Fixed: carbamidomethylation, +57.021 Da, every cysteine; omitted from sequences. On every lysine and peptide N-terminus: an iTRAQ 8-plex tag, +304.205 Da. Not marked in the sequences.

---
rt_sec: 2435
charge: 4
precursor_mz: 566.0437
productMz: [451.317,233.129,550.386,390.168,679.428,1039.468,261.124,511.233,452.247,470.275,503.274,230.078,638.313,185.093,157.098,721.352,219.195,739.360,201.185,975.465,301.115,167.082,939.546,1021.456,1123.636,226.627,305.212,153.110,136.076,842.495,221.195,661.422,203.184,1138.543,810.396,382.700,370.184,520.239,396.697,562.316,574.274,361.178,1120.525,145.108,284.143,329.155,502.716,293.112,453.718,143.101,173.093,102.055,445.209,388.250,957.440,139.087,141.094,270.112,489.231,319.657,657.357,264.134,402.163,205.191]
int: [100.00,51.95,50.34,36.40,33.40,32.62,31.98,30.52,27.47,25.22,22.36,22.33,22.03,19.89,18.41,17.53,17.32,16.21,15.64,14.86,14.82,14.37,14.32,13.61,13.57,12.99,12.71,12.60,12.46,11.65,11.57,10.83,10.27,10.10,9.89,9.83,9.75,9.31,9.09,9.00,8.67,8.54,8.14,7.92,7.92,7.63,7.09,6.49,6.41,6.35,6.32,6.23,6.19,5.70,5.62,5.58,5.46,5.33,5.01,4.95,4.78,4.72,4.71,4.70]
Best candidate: M(+15.99)DATANDVPSPYEVK
Probability correct: 99%
PTMs: oxidation on M1
Formula: C84[13C]14H157N23[15N]2O33S
Backbone bonds with an ion: 11 of 14
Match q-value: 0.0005
Protein: Protein disulfide-isomerase A3 (Pdia3, P11598)
Residues the ladder does not order: D2-A3, N6-D7, P9-S10
Fragment matches:
  451.317 y1 +K
  550.386 y2 +V
  679.428 y3 +E
  842.495 y4 +Y
  939.546 y5 +P
  470.275 y5^2
  1123.636 y7 +PS
  562.316 y7^2
  452.247 b1 +M(+15.99)
  638.313 b3 +DA
  739.360 b4 +T
  810.396 b5 +A
  1039.468 b7 +ND
  1138.543 b8 +V
  661.422 y3-H2O
  503.274 b2-CH4SO
  721.352 b4-H2O
  975.465 b7-CH4SO
  1021.456 b7-H2O
  1120.525 b8-H2O
  157.098 int PS-CO
  167.082 int PS-H2O
  173.093 int AT
  185.093 int PS
  230.078 int ND
  233.129 int PY-CO
  261.124 int PY
  293.112 int YE
  301.115 int AND
  390.168 int PYE
  402.163 int TAND
  445.209 int PSPY
  489.231 int PYEV
  102.055 imm. E
  136.076 imm. Y
  305.212 tag ion

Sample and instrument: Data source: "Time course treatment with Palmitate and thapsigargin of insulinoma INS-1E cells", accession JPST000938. Sample source (organism): Rattus rattus. The sample: material: INS-1E insulinoma cells; strain: INS-1E. The proteins underwent trypsin digestion. Fragmentation by HCD; spectra measured on LTQ Orbitrap Velos.